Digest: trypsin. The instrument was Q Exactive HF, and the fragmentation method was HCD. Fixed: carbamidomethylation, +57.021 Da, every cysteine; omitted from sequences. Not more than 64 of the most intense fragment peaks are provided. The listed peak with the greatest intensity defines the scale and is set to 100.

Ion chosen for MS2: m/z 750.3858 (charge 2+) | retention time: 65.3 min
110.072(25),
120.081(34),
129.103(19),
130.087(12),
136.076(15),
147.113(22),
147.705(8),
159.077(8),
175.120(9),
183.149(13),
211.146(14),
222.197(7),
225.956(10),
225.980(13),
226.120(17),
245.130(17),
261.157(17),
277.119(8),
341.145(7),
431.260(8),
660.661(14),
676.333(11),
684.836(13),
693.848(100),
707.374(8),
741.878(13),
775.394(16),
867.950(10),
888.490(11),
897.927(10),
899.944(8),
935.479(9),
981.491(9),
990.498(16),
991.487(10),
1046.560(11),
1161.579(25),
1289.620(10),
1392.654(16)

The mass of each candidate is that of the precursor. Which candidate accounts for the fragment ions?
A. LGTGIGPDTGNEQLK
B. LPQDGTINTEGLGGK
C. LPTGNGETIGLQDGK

Final answer: B, LPQDGTINTEGLGGK.

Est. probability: 99%
Fragment matches: y1 (147.113) | y3 (261.157) | y5 (431.260) | y8 (775.394) | y9 (888.490) | y11 (1046.560) | y12 (1161.579) | y13 (1289.620) | y14(2+) (693.848) | b2 (211.146) | y1-18 (129.103) | y1-17 (130.087) | y14-18(2+) (684.836) | b7-18 (707.374) | a2 (183.149) | p-17(2+) (741.878) | int GT (159.077) | int PQ (226.120) | int PQD (341.145)